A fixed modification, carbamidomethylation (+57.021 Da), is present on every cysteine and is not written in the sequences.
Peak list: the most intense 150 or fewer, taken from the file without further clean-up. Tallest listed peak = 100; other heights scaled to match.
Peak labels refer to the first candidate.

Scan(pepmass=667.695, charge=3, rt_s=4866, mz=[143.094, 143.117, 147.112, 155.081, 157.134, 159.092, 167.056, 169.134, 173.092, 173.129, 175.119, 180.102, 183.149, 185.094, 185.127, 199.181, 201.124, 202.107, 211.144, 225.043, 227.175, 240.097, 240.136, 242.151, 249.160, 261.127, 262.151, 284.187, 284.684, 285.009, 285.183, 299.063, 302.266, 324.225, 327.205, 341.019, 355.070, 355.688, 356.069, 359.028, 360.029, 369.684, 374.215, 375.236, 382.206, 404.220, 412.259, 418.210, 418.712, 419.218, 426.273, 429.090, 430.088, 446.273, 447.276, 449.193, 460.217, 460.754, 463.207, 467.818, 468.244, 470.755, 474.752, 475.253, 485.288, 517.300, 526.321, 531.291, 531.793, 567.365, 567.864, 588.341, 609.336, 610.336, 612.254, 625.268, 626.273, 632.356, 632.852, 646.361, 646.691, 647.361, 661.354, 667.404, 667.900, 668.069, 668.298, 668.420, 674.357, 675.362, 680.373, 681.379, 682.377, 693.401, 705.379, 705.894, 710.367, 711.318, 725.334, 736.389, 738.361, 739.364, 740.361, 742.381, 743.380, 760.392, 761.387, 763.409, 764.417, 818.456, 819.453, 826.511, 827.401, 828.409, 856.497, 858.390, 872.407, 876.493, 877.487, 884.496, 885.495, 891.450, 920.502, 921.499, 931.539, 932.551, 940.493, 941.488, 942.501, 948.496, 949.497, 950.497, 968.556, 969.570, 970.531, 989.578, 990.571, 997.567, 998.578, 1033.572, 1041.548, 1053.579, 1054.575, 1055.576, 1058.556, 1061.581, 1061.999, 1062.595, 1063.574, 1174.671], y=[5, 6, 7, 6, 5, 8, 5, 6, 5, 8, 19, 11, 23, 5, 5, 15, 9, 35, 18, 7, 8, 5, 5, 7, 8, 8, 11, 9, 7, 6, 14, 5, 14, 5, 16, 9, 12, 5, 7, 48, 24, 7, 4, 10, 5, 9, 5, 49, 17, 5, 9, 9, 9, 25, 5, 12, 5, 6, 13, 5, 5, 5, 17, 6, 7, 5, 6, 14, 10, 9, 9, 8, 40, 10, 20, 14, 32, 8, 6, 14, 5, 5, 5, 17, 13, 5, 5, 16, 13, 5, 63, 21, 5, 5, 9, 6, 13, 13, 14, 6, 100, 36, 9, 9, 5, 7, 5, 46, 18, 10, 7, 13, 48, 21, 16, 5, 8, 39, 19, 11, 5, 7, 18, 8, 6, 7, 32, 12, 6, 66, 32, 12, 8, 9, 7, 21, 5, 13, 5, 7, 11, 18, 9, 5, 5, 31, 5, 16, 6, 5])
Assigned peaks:
ion	m/z
y1	175.119
y2	262.151
y3	375.236
y4	446.273
y5	609.336
y6	680.373
y7	827.401
y8	940.493
y8++	470.755
y9	1053.579
y11++	632.356
b6	738.361
b6++	369.684
b7++	418.210
b8	948.496
b8++	474.752
b9	1061.581
b9++	531.291
b10	1174.671
b11++	661.354
y7-CH4SO	763.409
y8-CH4SO	876.493
y9-CH4SO	989.578
b3-H2O	449.193
b6-CH4SO	674.357
b8-CH4SO	884.496
a6	710.367
a8	920.502
prec-CH4SO+++	646.361
b7++ isotope	418.712
y4 isotope	447.276
b8++ isotope	475.253
b9++ isotope	531.793
y5 isotope	610.336
y11++ isotope	632.852
prec-CH4SO+++ isotope	646.691
b6-CH4SO isotope	675.362
y6 isotope	681.379
y6 2nd isotope	682.377
b6 isotope	739.364
b6 2nd isotope	740.361
y7-CH4SO isotope	764.417
y7 isotope	828.409
b8-CH4SO isotope	885.495
a8 isotope	921.499
b8 isotope	949.497
b8 2nd isotope	950.497
y9 isotope	1054.575
y9 2nd isotope	1055.576
Candidate sequences:
1) M[Oxidation]RYTGLPILLM[Oxidation]AYALSR | almost certain
Share of listed intensity explained: 51%
Backbone bonds with an ion: 11 of 16
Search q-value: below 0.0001
Protein: Uncharacterized protein (Esi_0367_0016, D7FZG2)
Neutral mass: 2000.063 Da
Order taken from the database: M1-L6

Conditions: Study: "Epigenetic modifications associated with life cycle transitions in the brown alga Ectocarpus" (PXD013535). The sample is from Ectocarpus siliculosus. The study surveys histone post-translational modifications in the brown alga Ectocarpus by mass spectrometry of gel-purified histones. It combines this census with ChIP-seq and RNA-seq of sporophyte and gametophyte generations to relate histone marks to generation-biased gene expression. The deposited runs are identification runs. The sample: strain: Ec32; material: histones from isolated nuclei; extract: acid-extracted histones, SDS-PAGE gel band, protease digest. The protease here was trypsin. Peptides were fragmented with HCD and the spectra were recorded on Q Exactive HF-X.